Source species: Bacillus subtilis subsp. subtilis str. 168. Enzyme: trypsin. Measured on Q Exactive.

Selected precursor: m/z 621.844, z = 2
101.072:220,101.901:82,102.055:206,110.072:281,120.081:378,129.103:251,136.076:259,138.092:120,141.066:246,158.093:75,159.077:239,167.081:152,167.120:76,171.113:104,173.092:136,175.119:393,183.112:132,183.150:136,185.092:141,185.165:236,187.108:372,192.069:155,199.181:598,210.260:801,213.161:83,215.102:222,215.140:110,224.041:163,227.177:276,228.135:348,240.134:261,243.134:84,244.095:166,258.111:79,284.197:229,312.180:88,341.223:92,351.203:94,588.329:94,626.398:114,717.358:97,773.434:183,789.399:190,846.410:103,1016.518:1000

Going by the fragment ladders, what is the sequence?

Given a precursor m/z of 621.844 and a charge of 2+, the neutral mass equals 1241.673 Da.

From a start of water plus a proton (19.018), the y ions read from the C-terminal end:
y1 175.119: +156.101 = R
y2 312.180: +137.061 = H
y4 588.329: +276.149 = a gap consistent with L/I + Y
y5 717.358: +129.029 = E
y6 846.410: +129.052 = E
y8 1016.518: +170.108 = a gap consistent with A + V, or G + L/I
MH+ minus the last y ion: 226.16 = possibly L/I + L/I

b series from the N-terminal end, starting value H+ (1.007):
b2 227.177: +226.170 = possibly L/I + L/I
b3 284.197: +57.020 = G

Across the two ladders, b 284.197 to the complement of y 846.410: 113.08 = L/I

What the steps support is [226.170 Da]GLEE[276.149 Da]HR; they leave the rest open. L = Leu or Ile.

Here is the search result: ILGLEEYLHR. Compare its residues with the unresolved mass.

226.170 Da is IL, whose residues add up to 226.168.
276.149 Da is YL, whose residues add up to 276.147.
Calculated mass 1241.677 Da; observed 1241.673 Da.

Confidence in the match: 99%
Annotated peaks: y1 (175.119), y2 (312.180), y4 (588.329), y5 (717.358), y6 (846.410), y8 (1016.518), b2 (227.177), b3 (284.197), y1-NH3 (158.093), a2 (199.181), immonium E (102.055), immonium H (110.072), immonium Y (136.076)